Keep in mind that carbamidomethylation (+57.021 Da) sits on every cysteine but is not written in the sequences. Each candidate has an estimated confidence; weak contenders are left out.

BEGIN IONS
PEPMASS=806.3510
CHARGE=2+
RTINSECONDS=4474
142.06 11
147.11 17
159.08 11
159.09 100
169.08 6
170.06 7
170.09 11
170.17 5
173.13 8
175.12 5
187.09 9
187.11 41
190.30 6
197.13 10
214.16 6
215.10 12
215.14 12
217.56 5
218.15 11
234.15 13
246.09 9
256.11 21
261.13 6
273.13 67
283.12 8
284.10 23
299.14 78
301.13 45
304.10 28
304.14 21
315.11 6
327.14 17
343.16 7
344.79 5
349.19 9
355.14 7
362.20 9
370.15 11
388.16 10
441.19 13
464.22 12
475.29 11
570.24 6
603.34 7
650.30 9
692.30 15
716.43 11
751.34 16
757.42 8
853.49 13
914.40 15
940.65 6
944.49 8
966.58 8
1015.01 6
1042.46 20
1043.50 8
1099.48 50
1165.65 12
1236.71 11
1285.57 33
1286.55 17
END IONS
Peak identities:
W immonium 159.09
a2 299.14
y10 1099.48
y11 1285.57
y9 1042.46
b2 327.14
y1 147.11
y6 751.34
y7 914.40
y4 464.22
y2 218.15
y3 349.19
y5 650.30
b4 570.24
First choice: YYWGGAYTWDMAK
Estimated confidence: 99%
Other candidates: -
PTMs: none
Intensity explained: 39%
Bond coverage: 10 of 12
Protein match: Fibrinogen beta chain (FGB, P02676)
Location: 423-435
Species: Bos taurus
Residues whose order the peaks leave open: G5-A6
Further peaks fit a co-eluting peptide: NWSAAGSAFCQAAQLHLQLQSK [z=3] - y2 234.15, b2 301.13, y3 362.20, b3 388.16, y4 475.29, y6 716.43, y7 853.49, y11 1236.71

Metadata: Sampled organism(s): Bos taurus. Conditions of this sample: material: anterior pituitary; time: 21 weeks of age. Protease used: trypsin. These are HCD spectra acquired on Q Exactive HF.